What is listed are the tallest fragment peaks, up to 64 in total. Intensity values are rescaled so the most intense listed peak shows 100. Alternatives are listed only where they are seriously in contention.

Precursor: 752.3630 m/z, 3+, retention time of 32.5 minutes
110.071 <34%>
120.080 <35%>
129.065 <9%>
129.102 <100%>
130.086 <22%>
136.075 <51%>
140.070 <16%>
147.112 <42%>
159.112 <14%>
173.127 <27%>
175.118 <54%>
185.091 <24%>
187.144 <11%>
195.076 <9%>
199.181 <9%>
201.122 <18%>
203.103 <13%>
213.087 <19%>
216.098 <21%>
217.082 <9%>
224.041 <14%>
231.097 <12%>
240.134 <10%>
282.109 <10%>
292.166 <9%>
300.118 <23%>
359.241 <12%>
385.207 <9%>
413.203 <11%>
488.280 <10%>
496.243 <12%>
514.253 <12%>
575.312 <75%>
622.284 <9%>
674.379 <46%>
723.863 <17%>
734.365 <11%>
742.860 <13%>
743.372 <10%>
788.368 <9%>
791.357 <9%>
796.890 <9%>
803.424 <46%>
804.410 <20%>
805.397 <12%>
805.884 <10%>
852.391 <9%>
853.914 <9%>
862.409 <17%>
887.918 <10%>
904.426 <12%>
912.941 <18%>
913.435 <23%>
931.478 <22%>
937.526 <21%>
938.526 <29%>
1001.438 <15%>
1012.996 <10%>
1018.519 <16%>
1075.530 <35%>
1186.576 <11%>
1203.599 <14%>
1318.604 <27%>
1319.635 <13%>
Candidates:
* ETSLTNYKDQGSQEVSEALR (near certain, 99%)
Mods: none
Molecular formula: C93H151N27O38
Error: -1.8 ppm
Backbone bonds with an ion: 16 of 19
Residues the ladder does not order: E1-T2, S3-L4, A18-L19
Fragment ions:
110.071 <34%> ?
120.080 <35%> ?
129.065 <9%> ?
129.102 <100%> ?
130.086 <22%> ?
136.075 <51%> immonium Y
140.070 <16%> ?
147.112 <42%> ?
159.112 <14%> ?
173.127 <27%> internal SL-CO
175.118 <54%> y1
185.091 <24%> ?
187.144 <11%> ?
195.076 <9%> ?
199.181 <9%> ?
201.122 <18%> internal SL
203.103 <13%> a2
213.087 <19%> b2-H2O
216.098 <21%> internal TN
217.082 <9%> internal SE
224.041 <14%> ?
231.097 <12%> b2
240.134 <10%> ?
282.109 <10%> ?
292.166 <9%> internal YK
300.118 <23%> b3-H2O
359.241 <12%> y3
385.207 <9%> ?
413.203 <11%> b4-H2O
488.280 <10%> y4
496.243 <12%> ?
514.253 <12%> b5-H2O
575.312 <75%> y5
622.284 <9%> ?
674.379 <46%> y6
723.863 <17%> y13^2
734.365 <11%> ?
742.860 <13%> ?
743.372 <10%> ?
788.368 <9%> ?
791.357 <9%> b14^2
796.890 <9%> y14-NH3^2
803.424 <46%> y7
804.410 <20%> ?
805.397 <12%> y14^2
805.884 <10%> ?
852.391 <9%> ?
853.914 <9%> y15-NH3^2
862.409 <17%> y15^2
887.918 <10%> ?
904.426 <12%> y16-NH3^2
912.941 <18%> y16^2
913.435 <23%> y16^2 iso1
931.478 <22%> y8
937.526 <21%> ?
938.526 <29%> ?
1001.438 <15%> ?
1012.996 <10%> y18^2
1018.519 <16%> y9
1075.530 <35%> y10
1186.576 <11%> y11-NH3
1203.599 <14%> y11
1318.604 <27%> y12
1319.635 <13%> ?

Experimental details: Proteolytic enzyme: trypsin. Instrument: Orbitrap Exploris 480 (fragmentation by HCD).